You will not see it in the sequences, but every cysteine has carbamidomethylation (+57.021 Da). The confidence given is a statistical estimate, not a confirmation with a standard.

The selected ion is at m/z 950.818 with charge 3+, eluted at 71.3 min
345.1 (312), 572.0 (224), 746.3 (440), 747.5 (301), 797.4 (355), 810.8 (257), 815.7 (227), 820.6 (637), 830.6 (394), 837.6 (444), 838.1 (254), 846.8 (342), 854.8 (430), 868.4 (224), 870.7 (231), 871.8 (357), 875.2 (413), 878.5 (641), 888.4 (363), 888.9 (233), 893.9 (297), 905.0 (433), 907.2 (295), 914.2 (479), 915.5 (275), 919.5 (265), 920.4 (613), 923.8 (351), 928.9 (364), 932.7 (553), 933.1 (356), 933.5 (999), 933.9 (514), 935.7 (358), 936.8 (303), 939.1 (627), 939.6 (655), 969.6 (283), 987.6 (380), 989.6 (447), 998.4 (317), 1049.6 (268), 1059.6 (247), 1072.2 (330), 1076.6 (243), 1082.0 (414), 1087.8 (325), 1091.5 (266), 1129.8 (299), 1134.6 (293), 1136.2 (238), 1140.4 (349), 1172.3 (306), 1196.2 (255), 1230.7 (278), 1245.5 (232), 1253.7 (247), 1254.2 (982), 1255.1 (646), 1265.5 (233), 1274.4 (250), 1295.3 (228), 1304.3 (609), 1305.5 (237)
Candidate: DISSGLSWNKLGSQFATAIQNASETPK
Reliability: 0.90
Cleavages seen: 7 of 26; Measured neutral mass: 2849.432 Da; Order not fixed by the main ion series: D1-G5, L6-F15, T17-A18, I19-Q20, N21-E24, P26-K27
Annotation: y3 = 345.1 | y7 = 746.3 | b15++ or y23-H2O+++ = 810.8 | b16++ = 846.8 | b18++ = 932.7 | y9-H2O = 969.6 | y9 = 987.6 | y22++ = 1196.2 | y12 = 1230.7 | b24++ = 1253.7 | b25-H2O++ = 1295.3 | b25++ = 1304.3

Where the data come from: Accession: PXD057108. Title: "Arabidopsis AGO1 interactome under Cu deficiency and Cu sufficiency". Species: Arabidopsis thaliana. The study searches for proteins interacting with ARGONAUTE 1 (AGO1) in Arabidopsis seedlings grown under copper deficiency or copper sufficiency. Twin-Strep-tagged AGO1 complexes from independent transgenic lines were affinity purified and identified by tandem MS, with a TST-GFP line as a control for nonspecific binding. The digest was prepared with trypsin. Acquired on Orbitrap Fusion with CID. Expect fragment mass errors of up to 0.5 m/z.